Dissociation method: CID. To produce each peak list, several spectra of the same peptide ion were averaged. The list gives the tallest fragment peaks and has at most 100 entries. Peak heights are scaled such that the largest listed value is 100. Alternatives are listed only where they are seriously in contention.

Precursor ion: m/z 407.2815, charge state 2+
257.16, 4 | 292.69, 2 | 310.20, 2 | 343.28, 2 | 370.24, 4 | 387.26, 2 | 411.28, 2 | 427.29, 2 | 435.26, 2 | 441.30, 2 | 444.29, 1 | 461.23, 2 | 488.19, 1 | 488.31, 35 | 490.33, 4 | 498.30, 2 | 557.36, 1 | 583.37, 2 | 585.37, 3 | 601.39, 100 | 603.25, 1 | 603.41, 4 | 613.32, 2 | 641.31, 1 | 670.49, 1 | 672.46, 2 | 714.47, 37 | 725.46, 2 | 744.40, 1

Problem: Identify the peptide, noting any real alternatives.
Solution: VLITLVR - 99%

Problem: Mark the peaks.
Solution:
| m/z | ion |
|---|---|
| 601.39 | y_5 |
| 714.47 | y_6 |
| 488.31 | y_4 |
| 257.16 | y_2-NH3 |
| 370.24 | y_3-NH3 |
| 387.26 | y_3 |
| 441.30 | int LITL |

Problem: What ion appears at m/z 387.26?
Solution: Assignment for m/z 387.26: y_3, i.e. the last 3 residues (LVR), charge 1+.

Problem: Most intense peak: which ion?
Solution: The ion y_5 gives the peak at m/z 601.39; it corresponds to the last 5 residues (ITLVR), charge 1+.

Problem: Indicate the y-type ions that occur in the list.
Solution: y3, y4, y5 and y6.